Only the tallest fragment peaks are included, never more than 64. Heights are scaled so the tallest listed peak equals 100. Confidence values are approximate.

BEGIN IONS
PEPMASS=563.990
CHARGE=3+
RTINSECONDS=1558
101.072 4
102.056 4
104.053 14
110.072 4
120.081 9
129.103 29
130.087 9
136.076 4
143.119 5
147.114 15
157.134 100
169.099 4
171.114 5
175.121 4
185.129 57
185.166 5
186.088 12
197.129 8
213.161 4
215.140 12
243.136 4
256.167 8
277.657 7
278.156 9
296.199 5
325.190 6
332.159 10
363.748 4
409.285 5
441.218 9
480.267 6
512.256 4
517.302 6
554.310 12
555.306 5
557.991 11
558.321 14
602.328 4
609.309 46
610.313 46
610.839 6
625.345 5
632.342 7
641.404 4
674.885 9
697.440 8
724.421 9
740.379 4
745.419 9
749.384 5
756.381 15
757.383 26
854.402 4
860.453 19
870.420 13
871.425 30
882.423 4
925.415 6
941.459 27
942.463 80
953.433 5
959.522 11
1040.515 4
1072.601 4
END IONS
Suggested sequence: AGIPVVLVNSDAPNAPR
Probability: 75%
Other possibilities: EIVKELDRYIVGQK (prob. 5%); none of these (prob. 20%)
Different peptides fit this precursor.
Precursor neutral mass: 1688.948 Da
Explained peaks, assuming the first:
101.072  a2
175.121  y1
277.657  y5^2
512.256  y10-NH3^2
554.310  y5
557.991  parent-H2O^3
558.321  parent-NH3^3
625.345  y6
740.379  y7
941.459  y9
1040.515  y10
Probably mixed in: ALANFPAYMK, 2+, precursor 563.30. Ions: y1 147.114, b2 185.129, b3 256.167, y2 278.156, y3 441.218, y5 609.309, y6 756.381, y7 870.420

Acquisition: Sample organism: Acididesulfobacillus acetoxydans. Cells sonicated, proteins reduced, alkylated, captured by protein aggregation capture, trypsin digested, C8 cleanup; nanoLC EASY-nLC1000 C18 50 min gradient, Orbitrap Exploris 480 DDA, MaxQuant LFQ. Protein digestion was performed with trypsin. Precursors were fragmented using HCD; instrument: Orbitrap Exploris 480.